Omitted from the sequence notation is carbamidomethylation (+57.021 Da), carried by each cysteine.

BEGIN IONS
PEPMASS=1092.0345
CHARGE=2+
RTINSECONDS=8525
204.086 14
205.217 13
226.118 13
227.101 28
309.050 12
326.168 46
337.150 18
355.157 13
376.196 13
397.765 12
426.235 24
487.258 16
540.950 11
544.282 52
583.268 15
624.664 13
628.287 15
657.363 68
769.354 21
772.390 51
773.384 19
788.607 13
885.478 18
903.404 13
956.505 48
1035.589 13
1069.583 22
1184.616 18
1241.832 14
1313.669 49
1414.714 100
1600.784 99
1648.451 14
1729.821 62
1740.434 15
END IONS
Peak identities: {"y4": 487.258, "y5": 544.282, "y6": 657.363, "y7": 772.390, "y8": 885.478, "y9": 956.505, "y10": 1069.583, "y11": 1184.616, "y12": 1313.669, "y13": 1414.714, "y14": 1600.784, "y15": 1729.821, "b3": 226.118, "b4": 355.157, "b6": 583.268, "b7": 769.354, "b4-H2O": 337.150, "int. PE": 227.101, "int. PEV": 326.168}
Suggested sequence: AGPEVEWTEDLALDLGPQSR
Probability: 99%
Molecular formula: C95H147N25O34
Calculated monoisotopic mass: 2182.0542 Da
Explained intensity: 77%
Bond coverage: 14 of 19
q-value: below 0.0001
Protein: Phospholipid transfer protein C2CD2L (C2cd2l, Q80X80)
Residues: 328-347
Observed mass: 2182.054 Da

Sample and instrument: The specimen is from Mus musculus. Sample details: material: whole brain; genotype: microglia-specific Grb2 knockout (Cx3cr1-Cre Grb2 fl/fl); health: hydrocephalus. Enzymatic digestion was performed using trypsin. Which instrument and fragmentation? Q Exactive Plus and HCD.